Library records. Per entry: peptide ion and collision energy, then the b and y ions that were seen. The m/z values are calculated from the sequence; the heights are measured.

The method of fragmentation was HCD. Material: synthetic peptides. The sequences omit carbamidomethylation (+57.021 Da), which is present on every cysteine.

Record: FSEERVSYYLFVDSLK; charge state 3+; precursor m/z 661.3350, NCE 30
147.113 210 y(1)
235.108 110 b(2)
260.197 240 y(2)
325.151 30 b(5)^2
347.229 190 y(3)
354.700 30 y(6)^2
418.201 40 b(7)^2
462.256 290 y(4)
499.733 30 b(8)^2
561.324 440 y(5)
581.264 70 b(9)^2
637.806 20 b(10)^2
649.294 70 b(5)
708.393 999 y(6)
745.406 30 y(12)^2
748.362 70 b(6)
809.927 160 y(13)^2
818.388 30 b(13)^2
821.477 539 y(7)
835.394 170 b(7)
874.449 509 y(14)^2
917.965 759 y(15)^2
984.540 200 y(8)
998.458 539 b(8)
1147.603 20 y(9)
1161.521 410 b(9)
1274.605 140 b(10)

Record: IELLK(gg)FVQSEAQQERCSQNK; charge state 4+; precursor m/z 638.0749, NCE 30
147.113 70 y(1)
243.134 769 b(2)
261.156 110 y(2)
356.218 270 b(3)
396.693 30 y(6)^2
461.214 20 y(7)^2
469.302 180 b(4)
476.246 30 y(4)
525.243 40 y(8)^2
589.273 60 y(9)^2
624.791 320 y(10)^2
689.312 230 y(11)^2
694.332 400 y(16)^3
711.440 40 b(5)
732.027 380 y(17)^3
732.828 999 y(12)^2
769.722 340 y(18)^3
792.378 40 y(6)
796.858 909 y(13)^2
812.736 50 y(19)^3
846.392 509 y(14)^2
858.508 100 b(6)
919.926 799 y(15)^2
921.421 140 y(7)
957.577 40 b(7)
1040.995 280 y(16)^2
1049.479 50 y(8)
1097.537 40 y(17)^2

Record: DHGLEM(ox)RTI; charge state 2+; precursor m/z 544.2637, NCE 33
253.093 999 b(2)
310.115 230 b(3)
423.199 80 b(4)
428.193 30 b(7)^2
478.716 80 b(8)^2
486.750 200 y(8)^2
536.286 90 y(4)
552.241 50 b(5)
665.329 130 y(5)
778.413 100 y(6)
835.434 629 y(7)

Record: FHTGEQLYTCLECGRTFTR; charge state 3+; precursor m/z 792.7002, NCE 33
175.119 170 y(1)
212.121 100 y(3)^2
285.135 999 b(2)
386.182 100 b(3)
423.235 40 y(3)
449.222 50 y(7)^2
700.305 40 b(6)
700.824 80 y(11)^2
782.356 100 y(12)^2
838.898 110 y(13)^2
902.927 150 y(14)^2
967.448 50 y(15)^2
995.959 360 y(16)^2
1046.483 739 y(17)^2

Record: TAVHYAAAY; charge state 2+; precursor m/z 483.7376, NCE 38
173.092 70 b(2)
182.081 999 y(1)
253.118 130 y(2)
272.160 20 b(3)
322.164 20 b(6)^2
409.219 380 b(4)
572.283 270 b(5)
643.320 340 b(6)
714.357 180 b(7)
785.394 20 b(8)

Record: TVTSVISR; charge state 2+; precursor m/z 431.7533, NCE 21
201.123 390 b(2)
262.151 20 y(2)
302.171 40 b(3)
331.695 50 y(6)^2
375.235 80 y(3)
474.303 60 y(4)
561.336 130 y(5)
662.383 999 y(6)

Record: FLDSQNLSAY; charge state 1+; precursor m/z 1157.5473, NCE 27
182.081 40 y(1)
253.118 30 y(2)
261.160 230 b(2)
340.150 90 y(3)
376.187 400 b(3)
453.234 30 y(4)
463.219 250 b(4)
567.277 100 y(5)
591.277 450 b(5)
695.336 80 y(6)
705.320 759 b(6)
782.368 70 y(7)
818.404 999 b(7)
897.395 10 y(8)
905.436 290 b(8)
976.473 240 b(9)

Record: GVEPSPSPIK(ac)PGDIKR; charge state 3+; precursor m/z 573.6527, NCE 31
157.097 569 b(2)
175.119 60 y(1)
208.653 10 y(3)^2
286.140 80 b(3)
303.214 20 y(2)
343.203 180 y(6)^2
416.298 90 y(3)
428.256 110 y(7)^2
484.798 30 y(8)^2
531.325 10 y(4)
533.324 999 y(9)^2
576.840 210 y(10)^2
588.346 60 y(5)
625.367 859 y(11)^2
668.883 270 y(12)^2
685.399 959 y(6)
717.409 549 y(13)^2
772.920 90 b(15)^2
781.930 20 y(14)^2
855.505 190 y(7)
968.589 40 y(8)
1065.641 250 y(9)
1152.674 60 y(10)
1249.726 70 y(11)
1336.758 20 y(12)

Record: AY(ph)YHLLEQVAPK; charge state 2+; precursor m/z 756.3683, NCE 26
147.113 100 y(1)
244.166 999 y(2)
315.074 180 b(2)
315.203 340 y(3)
414.271 70 y(4)
478.137 140 b(3)
517.803 100 y(9)^2
542.330 110 y(5)
549.736 110 b(8)^2
599.335 260 y(10)^2
615.196 380 b(4)
634.789 20 b(10)^2
671.372 210 y(6)
683.316 40 b(11)^2
720.850 60 y(11)^2
728.280 410 b(5)
784.456 480 y(7)
841.364 200 b(6)
897.540 350 y(8)
970.407 170 b(7)
1034.599 220 y(9)
1098.466 190 b(8)
1197.534 280 b(9)
1268.571 779 b(10)